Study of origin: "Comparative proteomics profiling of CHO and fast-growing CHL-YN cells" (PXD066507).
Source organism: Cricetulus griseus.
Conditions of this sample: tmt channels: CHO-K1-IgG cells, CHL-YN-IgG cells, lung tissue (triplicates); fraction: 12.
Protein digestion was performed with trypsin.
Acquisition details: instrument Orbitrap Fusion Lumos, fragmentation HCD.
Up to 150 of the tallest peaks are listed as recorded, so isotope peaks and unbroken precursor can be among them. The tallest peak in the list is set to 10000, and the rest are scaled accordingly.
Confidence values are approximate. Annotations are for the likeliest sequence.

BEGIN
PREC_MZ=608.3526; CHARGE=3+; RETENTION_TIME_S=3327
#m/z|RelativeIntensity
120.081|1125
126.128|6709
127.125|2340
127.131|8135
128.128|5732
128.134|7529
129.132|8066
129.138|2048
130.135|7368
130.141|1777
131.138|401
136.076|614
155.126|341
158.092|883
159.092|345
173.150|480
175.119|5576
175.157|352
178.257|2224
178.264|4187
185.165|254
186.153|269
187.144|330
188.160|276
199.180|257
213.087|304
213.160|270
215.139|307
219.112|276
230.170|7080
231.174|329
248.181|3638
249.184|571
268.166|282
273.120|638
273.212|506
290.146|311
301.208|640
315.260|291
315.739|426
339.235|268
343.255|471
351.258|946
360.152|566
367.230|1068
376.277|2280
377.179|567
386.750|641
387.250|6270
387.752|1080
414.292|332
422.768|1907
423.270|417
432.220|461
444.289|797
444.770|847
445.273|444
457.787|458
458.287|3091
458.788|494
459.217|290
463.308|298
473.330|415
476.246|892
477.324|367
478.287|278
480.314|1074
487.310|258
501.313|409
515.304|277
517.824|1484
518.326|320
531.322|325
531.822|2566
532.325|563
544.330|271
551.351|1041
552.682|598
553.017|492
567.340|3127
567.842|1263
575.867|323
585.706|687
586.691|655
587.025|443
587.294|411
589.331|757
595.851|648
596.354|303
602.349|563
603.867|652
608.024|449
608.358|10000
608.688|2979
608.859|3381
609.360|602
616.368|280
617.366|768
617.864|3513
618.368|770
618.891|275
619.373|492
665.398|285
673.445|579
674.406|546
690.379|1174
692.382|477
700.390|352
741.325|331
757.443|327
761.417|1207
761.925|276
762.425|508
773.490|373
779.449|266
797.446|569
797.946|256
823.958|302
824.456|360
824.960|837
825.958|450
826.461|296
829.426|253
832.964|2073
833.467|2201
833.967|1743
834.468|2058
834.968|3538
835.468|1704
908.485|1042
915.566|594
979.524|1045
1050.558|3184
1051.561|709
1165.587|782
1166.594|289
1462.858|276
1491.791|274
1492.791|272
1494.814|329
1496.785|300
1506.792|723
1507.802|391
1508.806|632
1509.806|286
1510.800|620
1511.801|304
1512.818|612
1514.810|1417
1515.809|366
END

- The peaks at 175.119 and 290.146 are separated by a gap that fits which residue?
  Gap 115.027: aspartate (D), residue mass 115.027.

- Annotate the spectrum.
  imm. F = 120.081, reporter ion = 126.128, reporter ion = 127.125, reporter ion = 127.131, reporter ion = 128.128, reporter ion = 128.134, reporter ion = 129.132, reporter ion = 129.138, reporter ion = 130.135, reporter ion = 130.141, reporter ion = 131.138, y1-NH3 = 158.092, y1 = 175.119, internal LV-CO = 185.165, internal TL-CO = 187.144, internal LV = 213.160, internal TL = 215.139, internal AF = 219.112, tag ion = 230.170, tag ion iso1 = 231.174, y2-NH3 = 273.120, a1 = 273.212, y2 = 290.146, b1 = 301.208, y3-NH3 = 360.152, y3 = 377.179, b3(2+) = 387.250, b3(2+) iso1 = 387.752, b4(2+) = 422.768, b4(2+) iso1 = 423.270, b5(2+) = 458.287, b5(2+) iso1 = 458.788, y4-NH3 = 459.217, y4 = 476.246, b6(2+) = 531.822, b6(2+) iso1 = 532.325, internal K(+229.16)DA = 544.330, b7(2+) = 567.340, b7(2+) iso1 = 567.842, y5 = 589.331, parent-H2O(3+) = 602.349, b8(2+) = 617.864, b8(2+) iso1 = 618.368, b9-H2O(2+) = 665.398, b9(2+) = 674.406, y6 = 690.379, y7 = 761.417, y7 iso1 = 762.425, b3 = 773.490, y8 = 908.485, b5 = 915.566, y9 = 979.524, y10 = 1050.558, y10 iso1 = 1051.561, y11 = 1165.587, y11 iso1 = 1166.594

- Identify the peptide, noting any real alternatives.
  * (+229.16)-AK(+229.16)DAAFATLVSDR - confident

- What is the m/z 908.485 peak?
  The peak at m/z 908.485 is the ion y8, which here means the last 8 residues (FATLVSDR), charge 1+.